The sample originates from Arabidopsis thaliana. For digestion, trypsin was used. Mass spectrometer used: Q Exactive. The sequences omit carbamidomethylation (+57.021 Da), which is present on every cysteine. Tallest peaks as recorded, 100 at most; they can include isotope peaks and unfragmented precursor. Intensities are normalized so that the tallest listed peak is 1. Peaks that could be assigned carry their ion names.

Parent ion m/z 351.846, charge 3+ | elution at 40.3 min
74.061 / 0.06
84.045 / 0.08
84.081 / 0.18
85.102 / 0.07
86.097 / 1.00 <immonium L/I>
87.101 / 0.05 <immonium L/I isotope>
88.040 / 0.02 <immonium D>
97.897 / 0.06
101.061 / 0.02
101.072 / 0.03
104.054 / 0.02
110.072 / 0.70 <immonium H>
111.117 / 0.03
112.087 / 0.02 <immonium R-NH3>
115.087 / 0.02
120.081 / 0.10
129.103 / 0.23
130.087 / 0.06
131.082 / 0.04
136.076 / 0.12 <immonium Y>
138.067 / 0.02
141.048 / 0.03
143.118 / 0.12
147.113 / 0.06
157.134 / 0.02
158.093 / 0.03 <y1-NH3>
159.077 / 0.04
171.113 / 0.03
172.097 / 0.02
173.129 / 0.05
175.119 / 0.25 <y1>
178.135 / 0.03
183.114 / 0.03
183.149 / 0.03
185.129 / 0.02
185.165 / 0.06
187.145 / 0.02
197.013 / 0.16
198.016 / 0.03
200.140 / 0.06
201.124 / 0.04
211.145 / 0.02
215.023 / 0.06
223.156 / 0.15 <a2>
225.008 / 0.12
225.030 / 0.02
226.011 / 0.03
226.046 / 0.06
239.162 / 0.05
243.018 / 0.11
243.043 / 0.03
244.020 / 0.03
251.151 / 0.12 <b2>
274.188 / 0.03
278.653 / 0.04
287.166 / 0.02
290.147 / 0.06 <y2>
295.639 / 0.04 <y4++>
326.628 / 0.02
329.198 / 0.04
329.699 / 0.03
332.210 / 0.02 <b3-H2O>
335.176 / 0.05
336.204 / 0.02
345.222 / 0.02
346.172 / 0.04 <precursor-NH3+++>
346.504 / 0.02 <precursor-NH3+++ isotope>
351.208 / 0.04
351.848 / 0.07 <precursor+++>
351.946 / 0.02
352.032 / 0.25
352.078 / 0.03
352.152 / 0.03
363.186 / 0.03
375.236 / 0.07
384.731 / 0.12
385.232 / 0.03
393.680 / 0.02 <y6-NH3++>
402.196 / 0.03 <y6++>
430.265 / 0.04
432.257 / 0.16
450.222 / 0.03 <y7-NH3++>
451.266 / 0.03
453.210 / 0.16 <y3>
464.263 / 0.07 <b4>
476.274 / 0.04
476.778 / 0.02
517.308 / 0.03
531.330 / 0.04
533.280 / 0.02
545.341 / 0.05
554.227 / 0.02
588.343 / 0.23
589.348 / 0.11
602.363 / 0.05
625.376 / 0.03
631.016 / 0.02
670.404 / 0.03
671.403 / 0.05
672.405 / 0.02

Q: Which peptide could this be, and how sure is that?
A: HLVNHYDR
Assignment confidence: 99%
Next best: nothing close

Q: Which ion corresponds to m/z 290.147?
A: The signal at m/z 290.147 corresponds to y2, namely the last 2 residues (DR), charge 1+.

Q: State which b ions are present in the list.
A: b2 and b4.